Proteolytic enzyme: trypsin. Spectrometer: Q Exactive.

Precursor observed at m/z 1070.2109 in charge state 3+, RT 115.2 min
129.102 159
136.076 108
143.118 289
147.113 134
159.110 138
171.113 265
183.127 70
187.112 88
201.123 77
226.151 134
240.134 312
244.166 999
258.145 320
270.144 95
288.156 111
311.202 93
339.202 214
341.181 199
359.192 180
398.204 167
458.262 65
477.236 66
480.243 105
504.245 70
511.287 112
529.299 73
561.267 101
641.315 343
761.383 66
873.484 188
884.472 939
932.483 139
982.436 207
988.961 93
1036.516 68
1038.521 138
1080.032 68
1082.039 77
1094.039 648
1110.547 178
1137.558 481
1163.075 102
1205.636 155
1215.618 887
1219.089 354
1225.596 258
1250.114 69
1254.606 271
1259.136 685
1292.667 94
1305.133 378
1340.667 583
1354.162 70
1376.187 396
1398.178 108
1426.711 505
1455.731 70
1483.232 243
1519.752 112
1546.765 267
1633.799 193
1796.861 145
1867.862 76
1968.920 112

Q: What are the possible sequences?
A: {"GISVTAYSPLGSPDRPWAKPEDPSLLDDPK": "99%"}

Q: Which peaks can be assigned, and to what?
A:
y1 147.113
y2 244.166
y3 359.192
y8 884.472
y11 1225.596
y16++ 932.483
y18++ 1038.521
y19++ 1082.039
y20++ 1110.547
y22++ 1215.618
y23++ 1259.136
y24++ 1340.667
y25++ 1376.187
y26++ 1426.711
y28++ 1519.752
b2 171.113
b3 258.145
b5 458.262
b6 529.299
b22++ 1163.075
b28++ 1483.232
y1-H2O 129.102
y3-H2O 341.181
b3-H2O 240.134
b4-H2O 339.202
b6-H2O 511.287
b8-H2O 761.383
a2 143.118
IS internal 201.123
SVT-H2O internal 270.144
SVT internal 288.156
PSLLDD internal 641.315
immonium Y 136.076

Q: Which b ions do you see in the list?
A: b2, b3, b5, b6, b22 and b28.